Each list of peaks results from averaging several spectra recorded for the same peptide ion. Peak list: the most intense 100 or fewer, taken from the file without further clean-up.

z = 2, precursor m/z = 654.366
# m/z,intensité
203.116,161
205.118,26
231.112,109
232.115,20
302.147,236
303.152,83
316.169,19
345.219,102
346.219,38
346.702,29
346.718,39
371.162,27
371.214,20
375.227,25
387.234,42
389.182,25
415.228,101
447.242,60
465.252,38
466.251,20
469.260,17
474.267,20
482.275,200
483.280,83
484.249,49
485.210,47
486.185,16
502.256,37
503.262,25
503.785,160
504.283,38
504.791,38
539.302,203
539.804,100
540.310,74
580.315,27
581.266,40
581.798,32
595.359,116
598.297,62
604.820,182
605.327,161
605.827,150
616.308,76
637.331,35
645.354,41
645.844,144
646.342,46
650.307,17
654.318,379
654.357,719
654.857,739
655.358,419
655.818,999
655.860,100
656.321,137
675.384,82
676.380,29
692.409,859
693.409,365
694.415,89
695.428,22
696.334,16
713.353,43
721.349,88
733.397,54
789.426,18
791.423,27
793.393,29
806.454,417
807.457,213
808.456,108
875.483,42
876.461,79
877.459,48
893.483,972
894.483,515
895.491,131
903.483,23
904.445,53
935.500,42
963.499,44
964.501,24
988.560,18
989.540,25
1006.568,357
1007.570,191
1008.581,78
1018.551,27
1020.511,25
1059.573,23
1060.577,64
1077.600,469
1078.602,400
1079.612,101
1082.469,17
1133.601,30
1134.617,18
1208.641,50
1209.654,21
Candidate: VMALSNPLHGIR
Estimated probability: 0.99
Share of listed intensity explained: 83%; Bonds covered: 11 of 11; Residues whose order the peaks leave open: none
Marked peaks:
| m/z | ion |
|---|---|
| 203.116 | a2 |
| 231.112 | b2 |
| 232.115 | b2 13C |
| 302.147 | b3 |
| 303.152 | b3 13C |
| 316.169 | internal MAL |
| 345.219 | y3 |
| 346.219 | y3 13C |
| 346.702 | y6^2 |
| 387.234 | a4 |
| 415.228 | b4 |
| 447.242 | y8^2 |
| 465.252 | y4-NH3 |
| 466.251 | y4-NH3 13C |
| 474.267 | a5 |
| 482.275 | y4 |
| 483.280 | y4 13C |
| 484.249 | b5-H2O |
| 502.256 | b5 |
| 503.262 | b5 13C |
| 503.785 | y9^2 |
| 504.283 | y9^2 13C |
| 504.791 | y9^2 13C2 |
| 539.302 | y10^2 |
| 539.804 | y10^2 13C |
| 540.310 | y10^2 13C2 |
| 595.359 | y5 |
| 598.297 | b6-H2O |
| 604.820 | y11^2 |
| 605.327 | y11^2 13C |
| 605.827 | y11^2 13C2 |
| 616.308 | b6 |
| 645.354 | precursor-H2O^2 |
| 645.844 | precursor-NH3^2 |
| 646.342 | precursor-NH3^2 13C |
| 654.357 | precursor^2 |
| 654.857 | precursor^2 13C |
| 655.358 | precursor^2 13C2 |
| 655.860 | precursor^2 13C3 |
| 675.384 | y6-NH3 |
| 676.380 | y6-NH3 13C |
| 692.409 | y6 |
| 693.409 | y6 13C |
| 694.415 | y6 13C2 |
| 695.428 | y6 13C3 |
| 696.334 | b7-NH3 |
| 713.353 | b7 |
| 789.426 | y7-NH3 |
| 806.454 | y7 |
| 807.457 | y7 13C |
| 808.456 | y7 13C2 |
| 875.483 | y8-H2O |
| 876.461 | y8-NH3 |
| 877.459 | y8-NH3 13C |
| 893.483 | y8 |
| 894.483 | y8 13C |
| 895.491 | y8 13C2 |
| 935.500 | a9 |
| 963.499 | b9 |
| 964.501 | b9 13C |
| 988.560 | y9-H2O |
| 989.540 | y9-NH3 |
| 1006.568 | y9 |
| 1007.570 | y9 13C |
| 1008.581 | y9 13C2 |
| 1020.511 | b10 |
| 1059.573 | y10-H2O |
| 1060.577 | y10-NH3 |
| 1077.600 | y10 |
| 1078.602 | y10 13C |
| 1079.612 | y10 13C2 |
| 1133.601 | b11 |
| 1134.617 | b11 13C |
| 1208.641 | y11 |
| 1209.654 | y11 13C |

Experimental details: Sample species: Zea mays. These are CID spectra.